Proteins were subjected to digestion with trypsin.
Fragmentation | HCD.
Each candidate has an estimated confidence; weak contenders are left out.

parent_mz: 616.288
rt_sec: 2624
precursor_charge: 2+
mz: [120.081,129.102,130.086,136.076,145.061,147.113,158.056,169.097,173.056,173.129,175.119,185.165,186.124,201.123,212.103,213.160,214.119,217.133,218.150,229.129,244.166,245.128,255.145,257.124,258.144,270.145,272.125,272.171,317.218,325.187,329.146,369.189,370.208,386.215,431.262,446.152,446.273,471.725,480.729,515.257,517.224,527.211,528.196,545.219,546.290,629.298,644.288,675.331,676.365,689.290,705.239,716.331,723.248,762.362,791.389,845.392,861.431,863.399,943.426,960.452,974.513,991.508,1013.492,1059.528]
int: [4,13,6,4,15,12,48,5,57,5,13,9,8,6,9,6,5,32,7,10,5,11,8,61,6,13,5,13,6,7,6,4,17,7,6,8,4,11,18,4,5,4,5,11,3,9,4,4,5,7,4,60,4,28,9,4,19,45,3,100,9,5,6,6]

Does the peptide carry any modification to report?
Yes. Modification list: carbamylation on the N-terminus.

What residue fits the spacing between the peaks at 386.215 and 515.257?
The spacing of 129.042 matches glutamate (E), whose residue mass is 129.043.

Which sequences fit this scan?
[Carbamyl]-EVPFSNENPR [99%]

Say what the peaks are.
Imm-F = 120.081, a1 = 145.061, b1 = 173.056, y1 = 175.119, internal NP = 212.103, internal PF-CO = 217.133, internal PF = 245.128, y2-NH3 = 255.145, b2 = 272.125, y2 = 272.171, y3-NH3 = 369.189, y3 = 386.215, y8-H2O^2 = 471.725, y8^2 = 480.729, y4 = 515.257, y5 = 629.298, internal PFSNEN = 689.290, y6 = 716.331, y7-H2O = 845.392, y7 = 863.399, y8-NH3 = 943.426, y8 = 960.452, y9 = 1059.528

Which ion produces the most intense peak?
mz=960.452; ion=y8; description=the last 8 residues (PFSNENPR), charge 1+

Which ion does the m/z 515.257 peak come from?
At m/z 515.257 the ion is y4, which denotes the last 4 residues (ENPR), charge 1+.

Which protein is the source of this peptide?
Phosphatidylinositol 3,4,5-trisphosphate 5-phosphatase 1 (INPP5D, Q92835), residues 142 to 151.